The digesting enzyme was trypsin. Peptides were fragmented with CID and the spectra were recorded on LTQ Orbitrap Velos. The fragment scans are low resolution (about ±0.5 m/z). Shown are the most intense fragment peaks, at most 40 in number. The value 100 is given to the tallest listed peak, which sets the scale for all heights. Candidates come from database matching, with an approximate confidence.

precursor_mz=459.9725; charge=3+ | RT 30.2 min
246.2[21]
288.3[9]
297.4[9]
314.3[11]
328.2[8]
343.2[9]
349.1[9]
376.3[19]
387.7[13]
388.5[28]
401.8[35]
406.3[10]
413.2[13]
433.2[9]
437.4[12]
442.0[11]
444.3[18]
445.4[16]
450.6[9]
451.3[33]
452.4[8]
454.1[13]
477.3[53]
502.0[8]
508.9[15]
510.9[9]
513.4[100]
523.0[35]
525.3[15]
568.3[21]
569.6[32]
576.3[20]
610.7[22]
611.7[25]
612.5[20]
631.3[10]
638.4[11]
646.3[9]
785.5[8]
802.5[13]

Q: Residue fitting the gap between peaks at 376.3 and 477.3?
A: The distance between the peaks is 101.0, which fits the residue mass of threonine (T), 101.0.

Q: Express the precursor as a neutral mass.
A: Multiplying (m/z − 1.00728) by 3 gives a neutral mass of 1376.896 Da.

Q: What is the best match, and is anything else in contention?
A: (+229.16)-RGVLFVTK(+229.16), 0.98

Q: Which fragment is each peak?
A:
- b4(2+), 328.2
- y1, 376.3
- b5(2+), 401.8
- b6(2+), 451.3
- precursor-18(3+), 454.1
- y2, 477.3
- b7(2+), 502.0
- b3-17, 525.3
- y3, 576.3
- b5-17, 785.5
- b5, 802.5

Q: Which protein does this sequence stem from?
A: Intermembrane lipid transfer protein VPS13A (Vps13a, Q5H8C4), residues 3084 to 3091.

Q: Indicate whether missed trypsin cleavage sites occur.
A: missed=1; after R1.

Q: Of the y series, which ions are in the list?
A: y1, y2 and y3.

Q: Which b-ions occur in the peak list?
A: b4, b5, b6 and b7.